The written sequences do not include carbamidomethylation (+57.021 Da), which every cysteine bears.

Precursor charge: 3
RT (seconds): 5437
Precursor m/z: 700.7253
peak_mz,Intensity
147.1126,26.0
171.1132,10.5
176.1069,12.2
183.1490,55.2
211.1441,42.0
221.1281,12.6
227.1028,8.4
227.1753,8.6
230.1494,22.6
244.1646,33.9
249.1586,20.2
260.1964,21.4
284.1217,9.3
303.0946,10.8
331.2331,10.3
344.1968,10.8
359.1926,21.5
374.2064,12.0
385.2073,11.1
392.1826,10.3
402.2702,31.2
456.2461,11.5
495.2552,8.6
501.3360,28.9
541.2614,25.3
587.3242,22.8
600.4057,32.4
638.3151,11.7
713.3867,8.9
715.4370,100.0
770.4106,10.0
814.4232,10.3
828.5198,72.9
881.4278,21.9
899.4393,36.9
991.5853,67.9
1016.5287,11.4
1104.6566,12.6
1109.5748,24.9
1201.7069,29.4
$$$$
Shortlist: {"TKEPGSLGEPLYLDVVAALK": 0.99}
PTMs: none
Backbone bonds with an ion: 16 of 19
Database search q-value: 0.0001
Precursor neutral mass: 2099.154 Da
Order not shown by the fragments: T1-K2, G5-L7
Peak identities: 715.4370 [y7], 828.5198 [y8], 991.5853 [y9], 183.1490 [internal PL-CO], 211.1441 [internal PL], 899.4393 [b9], 600.4057 [y6], 402.2702 [y4], 1201.7069 [y11], 501.3360 [y5], 147.1126 [y1], 541.2614 [internal PGSLGE], 1109.5748 [b11], 230.1494 [b2], 881.4278 [b9-H2O], 359.1926 [b3], 260.1964 [y2], 1104.6566 [y10], 374.2064 [internal PLY], 456.2461 [b4], 385.2073 [internal DVVA], 171.1132 [internal LG], 392.1826 [internal YLD], 331.2331 [y3], 770.4106 [b8], 284.1217 [internal EPG], 713.3867 [b7], 495.2552 [b5-H2O], 227.1028 [internal EP]

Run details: The sample was digested using trypsin. The data come from Q Exactive HF.